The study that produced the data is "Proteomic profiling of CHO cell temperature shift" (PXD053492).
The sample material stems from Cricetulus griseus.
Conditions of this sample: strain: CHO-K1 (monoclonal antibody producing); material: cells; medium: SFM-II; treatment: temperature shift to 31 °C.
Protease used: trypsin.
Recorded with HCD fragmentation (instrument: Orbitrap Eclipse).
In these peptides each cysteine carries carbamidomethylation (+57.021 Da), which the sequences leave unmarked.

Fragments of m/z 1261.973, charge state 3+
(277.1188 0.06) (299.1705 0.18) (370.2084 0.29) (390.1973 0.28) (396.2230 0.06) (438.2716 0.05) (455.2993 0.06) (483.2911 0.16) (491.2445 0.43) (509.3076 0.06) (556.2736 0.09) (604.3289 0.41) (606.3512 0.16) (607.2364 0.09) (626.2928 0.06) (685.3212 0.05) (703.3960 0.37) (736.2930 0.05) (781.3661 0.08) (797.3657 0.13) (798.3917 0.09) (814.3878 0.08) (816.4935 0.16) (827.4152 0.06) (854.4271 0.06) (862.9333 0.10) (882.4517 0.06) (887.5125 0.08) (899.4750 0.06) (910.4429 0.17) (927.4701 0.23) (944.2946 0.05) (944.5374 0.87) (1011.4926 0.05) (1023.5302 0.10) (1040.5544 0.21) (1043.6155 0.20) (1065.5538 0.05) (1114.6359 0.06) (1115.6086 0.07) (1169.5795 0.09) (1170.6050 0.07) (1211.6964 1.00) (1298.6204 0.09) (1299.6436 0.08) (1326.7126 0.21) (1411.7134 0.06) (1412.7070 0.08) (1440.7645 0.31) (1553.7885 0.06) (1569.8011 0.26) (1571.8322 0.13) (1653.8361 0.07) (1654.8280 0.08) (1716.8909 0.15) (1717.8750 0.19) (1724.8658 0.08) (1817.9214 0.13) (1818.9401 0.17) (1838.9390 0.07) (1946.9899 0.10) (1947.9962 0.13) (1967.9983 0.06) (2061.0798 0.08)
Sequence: ALNALCNGLIEELNQALETFENDPAVGAIVLTGGEK (prob. 0.99)
Mods: only the fixed ones
Share of listed intensity explained: 83%
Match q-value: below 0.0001
Measured neutral mass: 3782.897 Da
Stretches of unproven order: A1-N3, C6-G8, N14-Q15, G33-K36
Assigned peaks:
277.1188 internal-FE
299.1705 b3
370.2084 b4
390.1973 y4
396.2230 internal-PAVGA
455.2993 a5
483.2911 b5
491.2445 y5
509.3076 internal-PAVGAI
604.3289 y6
606.3512 y13^2
626.2928 b6-NH3
703.3960 y7
797.3657 b8-NH3
814.3878 b8
816.4935 y8
887.5125 y9
899.4750 a9
910.4429 b9-NH3
927.4701 b9
944.5374 y10
1023.5302 b10-NH3
1040.5544 b10
1043.6155 y11
1114.6359 y12
1169.5795 b11
1211.6964 y13
1298.6204 b12
1299.6436 y25-NH3^2
1326.7126 y14
1411.7134 b13
1412.7070 b13 iso1
1440.7645 y15
1569.8011 y16
1653.8361 b15
1654.8280 b15 iso1
1716.8909 y17
1724.8658 b16
1817.9214 y18
1818.9401 y18 iso1
1946.9899 y19
1947.9962 y19 iso1